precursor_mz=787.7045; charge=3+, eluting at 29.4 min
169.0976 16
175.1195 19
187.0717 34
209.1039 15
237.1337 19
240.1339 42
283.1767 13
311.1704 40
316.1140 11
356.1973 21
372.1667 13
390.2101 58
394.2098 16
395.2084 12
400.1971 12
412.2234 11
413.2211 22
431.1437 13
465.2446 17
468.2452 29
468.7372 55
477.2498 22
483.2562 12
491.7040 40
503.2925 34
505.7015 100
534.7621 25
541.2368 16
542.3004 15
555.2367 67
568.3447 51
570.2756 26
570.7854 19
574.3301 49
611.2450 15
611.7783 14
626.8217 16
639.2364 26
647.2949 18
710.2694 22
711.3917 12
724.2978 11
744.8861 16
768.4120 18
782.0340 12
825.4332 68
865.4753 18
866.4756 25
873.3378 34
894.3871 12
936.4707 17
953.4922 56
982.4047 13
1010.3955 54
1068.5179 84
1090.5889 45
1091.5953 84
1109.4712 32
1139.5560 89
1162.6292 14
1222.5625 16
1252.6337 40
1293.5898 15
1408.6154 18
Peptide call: DAEDAHAYHVIAN[Deamidated]QGGHAIGTGR
Confidence in the match: secure
Elemental formula: C99H149N33O35; Calculated monoisotopic mass: 2360.0894 Da; Mass error: +1.0 ppm; Bond coverage: 18 of 22; Protein match: Acetyltransferase, GNAT family (MXAN_3054, Q1D7W1); Residues: 46-68; Organism: Myxococcus xanthus; Neutral mass: 2360.092 Da
Peak identities:
| m/z | ion |
|---|---|
| 175.1195 | y1 |
| 187.0717 | b2 |
| 209.1039 | int. AH |
| 237.1337 | int. HV |
| 316.1140 | b3 |
| 356.1973 | y7^2 |
| 372.1667 | int. HAY |
| 390.2101 | y4 |
| 400.1971 | int. YHV |
| 413.2211 | y9^2 |
| 431.1437 | b4 |
| 468.2452 | y10-H2O^2 |
| 468.7372 | y10-NH3^2 |
| 477.2498 | y10^2 |
| 503.2925 | y5 |
| 505.7015 | b9^2 |
| 534.7621 | y11^2 |
| 555.2367 | b10^2 |
| 570.2756 | y12^2 |
| 574.3301 | y6 |
| 611.2450 | a6 |
| 611.7783 | b11^2 |
| 626.8217 | y13^2 |
| 639.2364 | b6 |
| 647.2949 | b12^2 |
| 710.2694 | b7 |
| 711.3917 | y7 |
| 744.8861 | y15^2 |
| 768.4120 | y8 |
| 782.0340 | parent-NH3^3 |
| 825.4332 | y9 |
| 873.3378 | b8 |
| 894.3871 | b17^2 |
| 936.4707 | y10-NH3 |
| 953.4922 | y10 |
| 982.4047 | a9 |
| 1010.3955 | b9 |
| 1068.5179 | y11 |
| 1109.4712 | b10 |
| 1139.5560 | y12 |
| 1252.6337 | y13 |
| 1293.5898 | b12 |
| 1408.6154 | b13 |

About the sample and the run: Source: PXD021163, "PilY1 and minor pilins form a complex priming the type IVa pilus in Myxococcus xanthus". Sample organism: Myxococcus xanthus DK 1622. Sample conditions: strain: DK1622 derivative. Protease for the digest: trypsin. Acquisition instrument: Q Exactive.